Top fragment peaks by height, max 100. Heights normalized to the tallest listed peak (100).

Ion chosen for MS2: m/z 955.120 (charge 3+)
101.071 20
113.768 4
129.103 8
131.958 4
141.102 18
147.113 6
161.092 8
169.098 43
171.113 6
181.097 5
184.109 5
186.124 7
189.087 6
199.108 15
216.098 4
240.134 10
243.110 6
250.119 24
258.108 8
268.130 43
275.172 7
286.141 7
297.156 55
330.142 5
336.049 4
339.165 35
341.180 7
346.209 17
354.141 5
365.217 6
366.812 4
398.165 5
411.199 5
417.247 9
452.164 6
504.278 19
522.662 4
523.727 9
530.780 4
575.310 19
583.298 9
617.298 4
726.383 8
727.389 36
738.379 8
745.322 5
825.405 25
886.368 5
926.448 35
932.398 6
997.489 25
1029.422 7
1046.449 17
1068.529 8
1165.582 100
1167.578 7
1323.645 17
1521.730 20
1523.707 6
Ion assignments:
* 147.113 = y1 +K
* 275.172 = y3 +GA
* 346.209 = y4 +A
* 417.247 = y5 +A
* 504.278 = y6 +S
* 575.310 = y7 +A
* 738.379 = y8 +Y
* 825.405 = y9 +S
* 926.448 = y10 +T
* 997.489 = y11 +A
* 1068.529 = y12 +A
* 1165.582 = y13 +P
* 583.298 = y13++
* 1323.645 = y15 +SA
* 1521.730 = y17 +PT
* 189.087 = b2 +TS
* 932.398 = b9
* 1046.449 = b10 +N
* 129.103 = y1-H2O
* 258.108 = b3-H2O
* 1029.422 = b10-NH3
* 161.092 = a2
* 141.102 = internal PA-CO
* 169.098 = internal PA
* 171.113 = internal PT-CO
* 181.097 = internal PT-H2O
* 199.108 = internal PT
* 216.098 = internal SQ
* 240.134 = internal APA
* 243.110 = internal QN
* 268.130 = internal PTS-H2O
* 286.141 = internal PTS
* 297.156 = internal PAQ
* 341.180 = internal PAAT
* 411.199 = internal QNPA
* 101.071 = imm(Q)
Assignment: TSSASQQNQNPAQPTSAPAATSYASAAGAK - very strong
Chemical formula: C117H187N37O47; Monoisotopic mass: 2862.3380 Da; Share of listed intensity explained: 76%; Cleavages seen: 17 of 29; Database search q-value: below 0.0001; From protein: MIF4G domain-containing protein (NCU07868, U9WGE0); Protein positions: 2-31

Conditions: In terms of species, the sample is from Neurospora crassa. Sample conditions: strain: FGSC 2489; genotype: wild type; medium: Vogel's salts, pre-grown on 2% sucrose; treatment: D-galacturonic acid + L-rhamnose; dose: 1 mM each; time: 2 minute. Digest: trypsin. Mass spectrometer used: Q Exactive.